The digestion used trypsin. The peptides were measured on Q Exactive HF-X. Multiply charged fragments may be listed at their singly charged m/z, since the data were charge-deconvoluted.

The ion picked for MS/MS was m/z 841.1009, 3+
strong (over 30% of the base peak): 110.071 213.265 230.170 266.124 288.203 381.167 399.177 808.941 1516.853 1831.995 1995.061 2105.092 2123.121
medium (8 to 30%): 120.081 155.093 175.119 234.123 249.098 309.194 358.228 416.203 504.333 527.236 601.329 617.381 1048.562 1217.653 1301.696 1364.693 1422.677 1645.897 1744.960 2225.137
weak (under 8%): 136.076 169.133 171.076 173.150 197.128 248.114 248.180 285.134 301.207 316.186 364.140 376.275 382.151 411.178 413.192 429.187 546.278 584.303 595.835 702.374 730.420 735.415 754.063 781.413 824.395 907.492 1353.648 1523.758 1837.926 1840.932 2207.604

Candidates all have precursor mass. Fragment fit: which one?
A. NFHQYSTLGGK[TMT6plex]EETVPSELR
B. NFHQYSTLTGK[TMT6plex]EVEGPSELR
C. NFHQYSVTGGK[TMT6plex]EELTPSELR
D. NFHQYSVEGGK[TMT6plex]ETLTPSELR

D fits best. b and y ions that find a matching peak: 9 for A, 9 for B, 11 for C and 13 for D.

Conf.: 99%
Peak assignments: 110.071 imm. H; 120.081 imm. F; 136.076 imm. Y; 175.119 y1; 230.170 cleaved tag; 234.123 a2; 266.124 int HQ; 285.134 int FH; 288.203 y2; 316.186 int TLT; 381.167 b3-H2O; 382.151 b3-NH3; 399.177 b3; 413.192 int FHQ; 429.187 int HQY; 527.236 b4; 584.303 y5-NH3; 601.329 y5; 702.374 y6; 730.420 y11^2; 754.063 y18^3; 907.492 y15-H2O^2; 1516.853 y12; 1645.897 y13; 1744.960 y14; 1831.995 y15; 1995.061 y16; 2105.092 y17-H2O; 2123.121 y17